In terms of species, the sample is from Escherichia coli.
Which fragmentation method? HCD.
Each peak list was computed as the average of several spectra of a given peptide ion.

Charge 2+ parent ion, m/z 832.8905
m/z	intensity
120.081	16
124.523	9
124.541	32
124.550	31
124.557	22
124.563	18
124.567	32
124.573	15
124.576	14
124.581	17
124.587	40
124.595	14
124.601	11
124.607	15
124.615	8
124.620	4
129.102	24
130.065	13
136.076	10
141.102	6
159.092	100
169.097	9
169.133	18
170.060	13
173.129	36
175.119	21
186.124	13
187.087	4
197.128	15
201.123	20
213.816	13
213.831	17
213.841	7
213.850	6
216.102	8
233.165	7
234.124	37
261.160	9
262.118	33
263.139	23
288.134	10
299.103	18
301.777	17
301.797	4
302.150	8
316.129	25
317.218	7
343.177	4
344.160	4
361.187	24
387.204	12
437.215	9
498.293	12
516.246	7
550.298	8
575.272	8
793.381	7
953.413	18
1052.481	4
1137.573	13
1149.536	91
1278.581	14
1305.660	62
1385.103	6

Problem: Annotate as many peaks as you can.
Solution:
175.119: y1+
437.215: y3+
550.298: y4+
793.381: y6+
953.413: y7+
1052.481: y8+
1149.536: y9+
575.272: y9++
1278.581: y10+
201.123: b2+
387.204: b3+
516.246: b4+
173.129: a2+
120.081: imm(F)
159.092: imm(W)

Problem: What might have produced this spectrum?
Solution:
* SIWEPVC[Carbamidomethyl]NEIFDR | secure, 99%

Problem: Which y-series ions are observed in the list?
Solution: y1, y3, y4, y6, y7, y8, y9 and y10.

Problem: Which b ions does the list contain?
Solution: b2, b3 and b4.